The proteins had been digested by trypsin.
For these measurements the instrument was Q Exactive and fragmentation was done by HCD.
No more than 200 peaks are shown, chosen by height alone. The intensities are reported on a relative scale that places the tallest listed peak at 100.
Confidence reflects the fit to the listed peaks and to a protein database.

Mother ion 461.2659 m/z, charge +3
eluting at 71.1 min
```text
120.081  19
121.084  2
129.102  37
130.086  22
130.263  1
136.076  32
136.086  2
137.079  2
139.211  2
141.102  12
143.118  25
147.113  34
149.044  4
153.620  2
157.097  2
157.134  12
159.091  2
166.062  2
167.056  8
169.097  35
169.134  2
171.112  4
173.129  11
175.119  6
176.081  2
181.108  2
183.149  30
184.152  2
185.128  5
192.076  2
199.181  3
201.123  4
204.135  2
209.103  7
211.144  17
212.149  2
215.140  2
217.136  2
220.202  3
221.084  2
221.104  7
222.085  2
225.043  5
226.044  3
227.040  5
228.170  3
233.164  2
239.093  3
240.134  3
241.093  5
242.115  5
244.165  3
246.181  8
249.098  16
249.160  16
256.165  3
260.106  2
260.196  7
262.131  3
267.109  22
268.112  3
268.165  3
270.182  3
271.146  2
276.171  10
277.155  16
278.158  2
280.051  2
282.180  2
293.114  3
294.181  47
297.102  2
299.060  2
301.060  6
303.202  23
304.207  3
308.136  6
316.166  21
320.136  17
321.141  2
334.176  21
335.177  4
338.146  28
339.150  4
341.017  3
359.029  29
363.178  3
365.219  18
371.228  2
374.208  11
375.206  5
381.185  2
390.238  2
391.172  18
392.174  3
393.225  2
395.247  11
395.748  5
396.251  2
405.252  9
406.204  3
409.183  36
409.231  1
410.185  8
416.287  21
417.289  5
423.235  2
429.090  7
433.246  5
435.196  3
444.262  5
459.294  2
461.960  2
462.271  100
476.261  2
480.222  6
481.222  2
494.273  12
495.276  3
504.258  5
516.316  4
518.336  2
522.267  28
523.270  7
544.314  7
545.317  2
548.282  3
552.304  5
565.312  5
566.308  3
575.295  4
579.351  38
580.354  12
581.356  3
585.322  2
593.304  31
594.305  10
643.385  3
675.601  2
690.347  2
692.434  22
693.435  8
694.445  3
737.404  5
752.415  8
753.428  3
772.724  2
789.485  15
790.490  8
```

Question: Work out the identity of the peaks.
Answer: [(147.113, "y(1)+"), (246.181, "y(2)+"), (303.202, "y(3)+"), (416.287, "y(4)+"), (579.351, "y(5)+"), (692.434, "y(6)+"), (789.485, "y(7)+"), (395.247, "y(7)++"), (267.109, "b(2)+"), (338.146, "b(3)+"), (409.183, "b(4)+"), (522.267, "b(5)+"), (593.304, "b(6)+"), (129.102, "y(1)-H2O+"), (130.086, "y(1)-NH3+"), (228.170, "y(2)-H2O+"), (249.098, "b(2)-H2O+"), (320.136, "b(3)-H2O+"), (391.172, "b(4)-H2O+"), (504.258, "b(5)-H2O+"), (575.295, "b(6)-H2O+"), (381.185, "a(4)+"), (494.273, "a(5)+"), (565.312, "a(6)+"), (141.102, "internal AP-CO"), (143.118, "internal LG-CO"), (157.097, "internal GV"), (157.134, "internal AL-CO"), (169.097, "internal AP"), (171.112, "internal LG"), (181.108, "internal HA-CO"), (183.149, "internal PL-CO"), (185.128, "internal AL"), (209.103, "internal HA"), (211.144, "internal PL"), (249.160, "internal LY-CO"), (256.165, "internal AAL"), (270.182, "internal LGV"), (277.155, "internal LY"), (282.180, "internal LAP"), (334.176, "internal YLG"), (374.208, "internal PLY"), (390.238, "internal LYL"), (393.225, "internal HAAL"), (433.246, "internal YLGV"), (544.314, "internal PLYLG"), (643.385, "internal PLYLGV"), (136.076, "imm Y"), (137.079, "imm Y M+1"), (184.152, "internal PL-CO M+1"), (212.149, "internal PL M+1"), (268.112, "b(2)+ M+1"), (278.158, "internal LY M+1"), (304.207, "y(3)+ M+1"), (321.141, "b(3)-H2O+ M+1"), (335.177, "internal YLG M+1"), (339.150, "b(3)+ M+1"), (392.174, "b(4)-H2O+ M+1"), (395.748, "y(7)++ M+1"), (396.251, "y(7)++ M+2"), (410.185, "b(4)+ M+1"), (417.289, "y(4)+ M+1"), (495.276, "a(5)+ M+1"), (523.270, "b(5)+ M+1"), (545.317, "internal PLYLG M+1"), (580.354, "y(5)+ M+1"), (581.356, "y(5)+ M+2"), (594.305, "b(6)+ M+1"), (693.435, "y(6)+ M+1"), (694.445, "y(6)+ M+2"), (790.490, "y(7)+ M+1")]

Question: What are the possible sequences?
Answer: EHAALAPLYLGVK [firm, 99%]

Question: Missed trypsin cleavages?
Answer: Count: 0.

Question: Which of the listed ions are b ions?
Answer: b2, b3, b4, b5 and b6.

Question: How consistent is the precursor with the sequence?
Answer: Expected m/z 461.2661; deviation -0.5 ppm.

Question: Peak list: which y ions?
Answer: y1, y2, y3, y4, y5, y6 and y7.